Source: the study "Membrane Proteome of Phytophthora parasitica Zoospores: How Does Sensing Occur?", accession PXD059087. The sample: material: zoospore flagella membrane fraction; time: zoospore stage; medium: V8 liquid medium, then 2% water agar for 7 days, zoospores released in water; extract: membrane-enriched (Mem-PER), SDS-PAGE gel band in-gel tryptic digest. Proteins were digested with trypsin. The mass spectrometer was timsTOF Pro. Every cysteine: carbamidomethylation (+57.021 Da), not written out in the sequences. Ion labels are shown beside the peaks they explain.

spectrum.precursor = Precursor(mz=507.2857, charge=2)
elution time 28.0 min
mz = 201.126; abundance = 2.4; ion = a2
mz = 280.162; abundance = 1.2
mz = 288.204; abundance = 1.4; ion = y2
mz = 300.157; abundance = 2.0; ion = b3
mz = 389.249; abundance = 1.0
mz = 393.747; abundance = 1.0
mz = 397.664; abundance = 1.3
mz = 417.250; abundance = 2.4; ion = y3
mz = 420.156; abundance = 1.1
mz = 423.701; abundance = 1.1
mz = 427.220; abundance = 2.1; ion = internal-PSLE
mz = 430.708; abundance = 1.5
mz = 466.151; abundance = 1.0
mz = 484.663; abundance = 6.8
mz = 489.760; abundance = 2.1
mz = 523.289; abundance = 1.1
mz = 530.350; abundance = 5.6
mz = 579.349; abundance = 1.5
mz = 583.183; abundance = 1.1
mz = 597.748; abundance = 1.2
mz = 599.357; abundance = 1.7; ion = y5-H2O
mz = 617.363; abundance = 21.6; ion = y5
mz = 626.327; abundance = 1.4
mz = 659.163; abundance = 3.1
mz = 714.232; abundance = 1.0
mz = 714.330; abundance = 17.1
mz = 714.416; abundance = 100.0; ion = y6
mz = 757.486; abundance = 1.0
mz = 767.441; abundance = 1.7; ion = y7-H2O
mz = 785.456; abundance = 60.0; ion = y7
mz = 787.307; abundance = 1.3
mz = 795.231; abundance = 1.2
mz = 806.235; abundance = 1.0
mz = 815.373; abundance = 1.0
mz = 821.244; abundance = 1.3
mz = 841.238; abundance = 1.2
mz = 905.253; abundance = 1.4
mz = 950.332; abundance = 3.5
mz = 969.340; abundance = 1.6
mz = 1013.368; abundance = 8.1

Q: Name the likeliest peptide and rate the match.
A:
#1 DIAPSLELR (confidence 99%)

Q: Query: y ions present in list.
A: y2, y3, y5, y6 and y7.

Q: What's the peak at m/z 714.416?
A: The ion y6 gives the peak at m/z 714.416; it corresponds to the last 6 residues (PSLELR), charge 1+.

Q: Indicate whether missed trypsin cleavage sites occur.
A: Missed sites: 0.

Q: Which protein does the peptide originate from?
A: Mannitol 2-dehydrogenase (AM587_10015047, A0A0W8C9Y2), residues 294 to 302; the same sequence is also encoded elsewhere (other genes: 5).